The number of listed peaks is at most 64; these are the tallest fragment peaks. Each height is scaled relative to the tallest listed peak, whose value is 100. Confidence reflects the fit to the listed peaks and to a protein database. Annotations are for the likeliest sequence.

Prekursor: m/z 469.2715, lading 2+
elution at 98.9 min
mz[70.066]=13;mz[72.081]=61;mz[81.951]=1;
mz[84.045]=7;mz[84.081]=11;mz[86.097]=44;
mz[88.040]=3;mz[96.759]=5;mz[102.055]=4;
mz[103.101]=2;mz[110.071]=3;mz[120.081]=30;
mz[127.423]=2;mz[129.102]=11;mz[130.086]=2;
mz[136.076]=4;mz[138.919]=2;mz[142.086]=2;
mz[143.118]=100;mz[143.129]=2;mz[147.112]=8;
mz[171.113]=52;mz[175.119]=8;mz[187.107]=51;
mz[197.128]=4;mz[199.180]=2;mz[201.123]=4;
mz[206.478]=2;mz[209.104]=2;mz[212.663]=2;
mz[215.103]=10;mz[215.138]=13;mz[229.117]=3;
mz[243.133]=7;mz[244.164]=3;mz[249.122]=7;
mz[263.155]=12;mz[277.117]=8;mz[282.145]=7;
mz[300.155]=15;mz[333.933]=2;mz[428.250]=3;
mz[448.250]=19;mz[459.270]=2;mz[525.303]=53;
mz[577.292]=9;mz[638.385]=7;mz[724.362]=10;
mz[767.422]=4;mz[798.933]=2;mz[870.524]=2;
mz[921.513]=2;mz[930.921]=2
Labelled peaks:
147.112  y1 +K
244.164  y2 +P
428.250  y4 +PS
525.303  y5 +P
263.155  y5^2
638.385  y6 +L
767.422  y7 +E
171.113  b2 +AV
300.155  b3 +E
129.102  y1-H2O
130.086  y1-NH3
282.145  b3-H2O
143.118  a2
201.123  VE-CO internal
215.138  EL-CO internal
229.117  VE internal
243.133  EL internal
70.066  immonium P
72.081  immonium V
84.045  immonium E-H2O
84.081  immonium K-NH3
86.097  immonium L/I
102.055  immonium E
Shortlist:
  AVELPPSPK (confidence 99%)
Chemical formula: C43H72N10O13
Calculated mass: 936.5280 Da
Intensity explained: 69%
Cleavages seen: 6 of 8
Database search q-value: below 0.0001
Protein: CDGSH iron-sulfur domain-containing protein 2 homolog (TRIADDRAFT_21706, B3RML8)
Precursor neutral mass: 936.528 Da

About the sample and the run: Taxonomy: Trichoplax sp. H2. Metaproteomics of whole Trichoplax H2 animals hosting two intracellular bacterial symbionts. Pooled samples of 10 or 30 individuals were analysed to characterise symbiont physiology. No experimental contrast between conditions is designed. Conditions of this sample: material: whole animals. The peptides result from digestion with trypsin. Data were collected with HCD fragmentation on Q Exactive.